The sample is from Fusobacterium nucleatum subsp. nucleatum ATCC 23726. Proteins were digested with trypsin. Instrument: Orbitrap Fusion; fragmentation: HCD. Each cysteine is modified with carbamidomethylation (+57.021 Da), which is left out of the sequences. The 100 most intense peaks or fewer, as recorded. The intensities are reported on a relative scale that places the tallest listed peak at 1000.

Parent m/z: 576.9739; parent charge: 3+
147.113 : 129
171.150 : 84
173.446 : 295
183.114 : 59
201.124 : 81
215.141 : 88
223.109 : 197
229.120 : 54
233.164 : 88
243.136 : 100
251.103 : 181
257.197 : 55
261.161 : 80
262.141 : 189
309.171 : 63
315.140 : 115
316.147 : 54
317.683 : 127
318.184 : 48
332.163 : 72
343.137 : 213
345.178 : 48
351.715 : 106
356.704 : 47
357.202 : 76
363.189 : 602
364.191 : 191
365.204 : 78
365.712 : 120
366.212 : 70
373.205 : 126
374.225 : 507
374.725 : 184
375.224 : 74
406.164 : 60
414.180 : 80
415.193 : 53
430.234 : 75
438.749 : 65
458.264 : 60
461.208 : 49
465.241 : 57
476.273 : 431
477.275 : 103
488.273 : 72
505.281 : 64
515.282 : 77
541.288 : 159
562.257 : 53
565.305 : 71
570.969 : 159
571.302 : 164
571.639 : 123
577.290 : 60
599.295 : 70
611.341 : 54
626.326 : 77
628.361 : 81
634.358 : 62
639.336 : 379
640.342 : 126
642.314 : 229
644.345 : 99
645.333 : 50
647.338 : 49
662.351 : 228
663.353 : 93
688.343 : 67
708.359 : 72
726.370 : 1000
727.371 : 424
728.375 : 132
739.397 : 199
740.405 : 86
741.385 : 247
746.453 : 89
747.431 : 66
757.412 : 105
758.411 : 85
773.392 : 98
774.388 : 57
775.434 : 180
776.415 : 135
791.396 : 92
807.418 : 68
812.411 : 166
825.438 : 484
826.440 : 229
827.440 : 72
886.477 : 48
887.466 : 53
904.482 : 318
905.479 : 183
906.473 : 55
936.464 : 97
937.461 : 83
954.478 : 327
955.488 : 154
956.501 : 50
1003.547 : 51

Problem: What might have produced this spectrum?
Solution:
  KKEEFLEVSYLTDK (confidence 99%)

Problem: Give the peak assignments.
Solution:
- y6+, 726.370
- y3+, 363.189
- y7+, 825.438
- y4+, 476.273
- y6+ iso1, 727.371
- y5+, 639.336
- y8+, 954.478
- b7+, 904.482
- y7+ iso1, 826.440
- b5+, 662.351
- int. SY-CO, 223.109
- y3+ iso1, 364.191
- y2+, 262.141
- b7+ iso1, 905.479
- int. SY, 251.103
- b6+, 775.434
- precursor-H2O+++ iso1, 571.302
- precursor-H2O+++, 570.969
- y8+ iso1, 955.488
- y6+ iso2, 728.375
- y1+, 147.113
- y5+ iso1, 640.342
- precursor-H2O+++ iso2, 571.639
- y4+ iso1, 477.275
- int. LE, 243.136
- b5-H2O+, 644.345
- y8-H2O+, 936.464
- b5+ iso1, 663.353
- int. FL-CO, 233.164
- int. LT, 215.141
- y8-H2O+ iso1, 937.461
- int. EV-CO, 201.124
- int. FL, 261.161
- b4+, 515.282
- y7+ iso2, 827.440
- y6-H2O+, 708.359
- y7-H2O+, 807.418
- a5+, 634.358
- int. EEF, 406.164
- y4-H2O+, 458.264
- b2+, 257.197
- int. EV, 229.120
- b7-NH3+, 887.466
- b8+, 1003.547
- b5-NH3+, 645.333
- y3-H2O+, 345.178
- b7-H2O+, 886.477

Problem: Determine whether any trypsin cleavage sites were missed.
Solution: 2 skipped, after K1 and K2.

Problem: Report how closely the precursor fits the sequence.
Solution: Theory gives m/z 576.9733; the error is then +1.0 ppm.